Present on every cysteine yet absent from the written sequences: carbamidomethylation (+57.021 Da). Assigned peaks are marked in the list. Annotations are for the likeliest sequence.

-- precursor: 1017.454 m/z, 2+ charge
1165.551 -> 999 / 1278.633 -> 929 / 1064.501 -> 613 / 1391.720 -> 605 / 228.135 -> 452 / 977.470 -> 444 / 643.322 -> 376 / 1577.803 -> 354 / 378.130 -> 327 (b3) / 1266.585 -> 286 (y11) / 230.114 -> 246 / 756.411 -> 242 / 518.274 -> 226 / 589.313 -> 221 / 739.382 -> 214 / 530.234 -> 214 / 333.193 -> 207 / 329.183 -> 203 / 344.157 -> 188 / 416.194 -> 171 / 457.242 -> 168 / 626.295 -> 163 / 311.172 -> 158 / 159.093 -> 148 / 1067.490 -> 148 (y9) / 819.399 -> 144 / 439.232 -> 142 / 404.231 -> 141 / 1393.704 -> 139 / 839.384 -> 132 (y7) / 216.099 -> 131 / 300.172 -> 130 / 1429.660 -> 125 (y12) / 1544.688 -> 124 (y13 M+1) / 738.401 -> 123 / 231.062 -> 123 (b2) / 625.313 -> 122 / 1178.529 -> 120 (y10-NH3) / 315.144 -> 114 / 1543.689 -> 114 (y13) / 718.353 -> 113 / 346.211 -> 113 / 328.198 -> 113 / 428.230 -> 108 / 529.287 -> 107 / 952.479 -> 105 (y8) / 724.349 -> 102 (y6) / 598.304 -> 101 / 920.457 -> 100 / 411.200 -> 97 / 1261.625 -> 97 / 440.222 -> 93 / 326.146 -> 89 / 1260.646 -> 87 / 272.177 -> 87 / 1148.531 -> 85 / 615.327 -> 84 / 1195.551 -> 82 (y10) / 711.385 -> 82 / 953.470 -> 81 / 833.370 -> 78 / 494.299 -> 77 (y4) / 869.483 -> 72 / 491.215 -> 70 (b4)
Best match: DDFLNYAQDIDDDSFIK (90%)
PTMs: none | Chemical formula: C90H128N20O34 | Explained intensity: 16% | Cleavages seen: 11 of 16

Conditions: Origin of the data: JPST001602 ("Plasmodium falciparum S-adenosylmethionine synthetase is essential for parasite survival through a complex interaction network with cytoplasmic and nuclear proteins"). The sample: organism: Plasmodium falciparum; strain: NF54; extract: streptavidin pull-down of biotinylated proteins; method: nanoLC-MS/MS Orbitrap Exploris 480 DDA positive mode. The peptides result from digestion with trypsin. Spectra were acquired by HCD fragmentation.